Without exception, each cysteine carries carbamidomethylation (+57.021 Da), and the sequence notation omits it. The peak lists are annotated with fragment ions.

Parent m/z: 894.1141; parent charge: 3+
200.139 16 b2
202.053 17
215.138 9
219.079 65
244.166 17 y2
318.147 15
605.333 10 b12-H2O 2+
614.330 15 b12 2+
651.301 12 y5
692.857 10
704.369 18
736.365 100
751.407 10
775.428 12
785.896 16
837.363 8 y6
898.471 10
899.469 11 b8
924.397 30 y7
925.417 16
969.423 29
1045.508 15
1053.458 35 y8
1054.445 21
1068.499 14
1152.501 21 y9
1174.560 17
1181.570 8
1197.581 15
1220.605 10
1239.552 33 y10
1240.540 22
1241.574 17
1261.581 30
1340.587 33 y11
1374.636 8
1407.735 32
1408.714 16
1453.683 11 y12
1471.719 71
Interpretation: AKEEAEKLGGLTITSVESWYDEPK, 90%
Mass error: -2.8 ppm
Matched intensity: 29%
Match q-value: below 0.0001
Precursor neutral mass: 2679.320 Da
Order taken from the database: A1-K2, E3-L8, G9-T12, Y20-E22, P23-K24
Probable second peptide in the scan: AM[+15.9949]VPLSEM[+15.9949]FGYATALR, 2+, precursor 894.94. Ions: 219.079 b2, 318.147 b3, 751.407 y7, 898.471 y8, 1045.508 y9, 1174.560 y10, 1261.581 y11, 1471.719 y13

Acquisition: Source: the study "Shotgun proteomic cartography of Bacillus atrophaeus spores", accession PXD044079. Taxonomy: Bacillus atrophaeus ATCC 9372. Experimental condition: strain: ATCC 9372; material: spores; extract: SDS-PAGE single band, trypsin digest. Enzymatic digestion was performed using trypsin. The peptides were measured on Q Exactive HF.